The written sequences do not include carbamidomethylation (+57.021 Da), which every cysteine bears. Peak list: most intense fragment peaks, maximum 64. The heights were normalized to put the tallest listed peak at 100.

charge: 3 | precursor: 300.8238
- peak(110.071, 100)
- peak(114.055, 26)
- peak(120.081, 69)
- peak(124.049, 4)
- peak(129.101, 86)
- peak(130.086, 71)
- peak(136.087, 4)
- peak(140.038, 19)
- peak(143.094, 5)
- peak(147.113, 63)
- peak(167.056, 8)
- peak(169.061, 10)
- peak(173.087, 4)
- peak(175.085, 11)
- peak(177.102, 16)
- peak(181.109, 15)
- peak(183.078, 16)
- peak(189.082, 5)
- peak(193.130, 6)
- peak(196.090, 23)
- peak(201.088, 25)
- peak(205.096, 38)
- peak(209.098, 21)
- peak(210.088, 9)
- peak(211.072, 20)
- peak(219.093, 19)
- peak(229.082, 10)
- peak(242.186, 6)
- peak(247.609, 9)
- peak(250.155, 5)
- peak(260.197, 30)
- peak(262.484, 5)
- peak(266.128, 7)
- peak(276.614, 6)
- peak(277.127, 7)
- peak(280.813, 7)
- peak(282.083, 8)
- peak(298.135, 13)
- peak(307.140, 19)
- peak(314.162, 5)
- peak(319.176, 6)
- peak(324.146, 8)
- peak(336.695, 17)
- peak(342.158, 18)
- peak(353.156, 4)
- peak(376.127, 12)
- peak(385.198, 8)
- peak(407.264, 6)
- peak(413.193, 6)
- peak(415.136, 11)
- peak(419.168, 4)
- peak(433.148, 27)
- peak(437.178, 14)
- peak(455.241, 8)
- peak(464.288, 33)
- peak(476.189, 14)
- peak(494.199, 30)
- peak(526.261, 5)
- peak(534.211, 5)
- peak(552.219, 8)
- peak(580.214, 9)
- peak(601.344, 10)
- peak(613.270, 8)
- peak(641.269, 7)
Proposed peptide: [+26.0157]-DSAHGFLK
Estimated confidence: good, 85%
Other possibilities: another sequence or form (speculative, 15%)
Theoretical neutral mass: 899.4501 Da
Precursor error: -0.6 ppm
Intensity explained: 69%
Cleavages seen: 6 of 7
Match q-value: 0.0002
From protein: Serotransferrin (TF, P02787)
Measured neutral mass: 899.450 Da
Ion assignments:
| m/z | ion |
|---|---|
| 110.071 | immonium H |
| 114.055 | a1 |
| 120.081 | immonium F |
| 129.101 | y1-H2O |
| 130.086 | y1-NH3 |
| 147.113 | y1 |
| 177.102 | int. GF-CO |
| 201.088 | a2 |
| 205.096 | int. GF |
| 210.088 | b4-H2O++ |
| 211.072 | b2-H2O |
| 219.093 | b4++ |
| 229.082 | b2 |
| 242.186 | y2-H2O |
| 260.197 | y2 |
| 336.695 | y6++ |
| 342.158 | int. HGF |
| 353.156 | int. SAHG |
| 407.264 | y3 |
| 413.193 | int. AHGF |
| 419.168 | b4-H2O |
| 437.178 | b4 |
| 455.241 | int. HGFL |
| 464.288 | y4 |
| 476.189 | b5-H2O |
| 494.199 | b5 |
| 601.344 | y5 |
| 613.270 | a6 |
| 641.269 | b6 |

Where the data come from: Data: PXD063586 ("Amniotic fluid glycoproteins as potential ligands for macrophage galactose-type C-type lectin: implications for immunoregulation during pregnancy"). Taxon: Homo sapiens. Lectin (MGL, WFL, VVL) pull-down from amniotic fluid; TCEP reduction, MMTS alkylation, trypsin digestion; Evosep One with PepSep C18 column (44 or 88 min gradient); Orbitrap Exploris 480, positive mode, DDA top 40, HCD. Sample conditions: material: amniotic fluid. The sample was digested using trypsin. Note that the instrument was Orbitrap Exploris 480.